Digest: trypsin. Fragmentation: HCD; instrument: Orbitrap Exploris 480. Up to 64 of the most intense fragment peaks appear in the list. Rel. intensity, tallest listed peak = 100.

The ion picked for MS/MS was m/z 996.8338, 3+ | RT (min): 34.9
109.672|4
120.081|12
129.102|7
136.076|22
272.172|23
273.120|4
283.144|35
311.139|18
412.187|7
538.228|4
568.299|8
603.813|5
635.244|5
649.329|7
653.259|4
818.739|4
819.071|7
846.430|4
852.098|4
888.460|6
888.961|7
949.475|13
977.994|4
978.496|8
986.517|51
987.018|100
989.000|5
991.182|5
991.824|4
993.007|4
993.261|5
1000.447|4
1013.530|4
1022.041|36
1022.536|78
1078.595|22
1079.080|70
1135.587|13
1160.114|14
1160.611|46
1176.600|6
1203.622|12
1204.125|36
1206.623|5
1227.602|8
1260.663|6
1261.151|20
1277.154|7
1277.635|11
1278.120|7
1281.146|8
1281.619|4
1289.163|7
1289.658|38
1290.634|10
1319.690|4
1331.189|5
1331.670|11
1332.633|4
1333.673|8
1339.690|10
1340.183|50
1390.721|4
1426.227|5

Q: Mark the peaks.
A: y2 +PR = 272.172, y5 +TFE = 649.329, y8 +SNV = 949.475, y10 +NI = 1176.600, y15^2 = 888.460, y17^2 +PV = 986.517, y18^2 +A = 1022.041, y19^2 +L = 1078.595, y20^2 +Y = 1160.114, y21^2 +S = 1203.622, y22^2 +N = 1260.663, y23^2 +G = 1289.163, y24^2 +T = 1339.690, b2 +YF = 311.139, b3 +T = 412.187, y17-NH3^2 = 977.994, y18-NH3^2 = 1013.530, y24-NH3^2 = 1331.189, b6-NH3 = 653.259, b9-NH3 = 1000.447, a2 = 283.144, internal-TGN = 273.120, imm. F = 120.081, imm. Y = 136.076, y15^2 iso1 = 888.961, y17-NH3^2 iso1 = 978.496, y17^2 iso1 = 987.018, y18^2 iso1 = 1022.536

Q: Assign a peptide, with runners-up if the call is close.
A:
1. YFTGNSYLAPVSREQVNISNVTFEPR	near certain

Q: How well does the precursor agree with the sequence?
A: The computed m/z is 996.8332; the error is therefore +0.6 ppm.

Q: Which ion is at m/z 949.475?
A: m/z 949.475 is identified as y8, representing the last 8 residues (SNVTFEPR), charge 1+.

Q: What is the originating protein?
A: Carboxymuconolactone decarboxylase (Amuc_1806, B2UN13), residues 139 to 164.

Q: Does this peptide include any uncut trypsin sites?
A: Missed cleavages: 1; C-terminal to R13.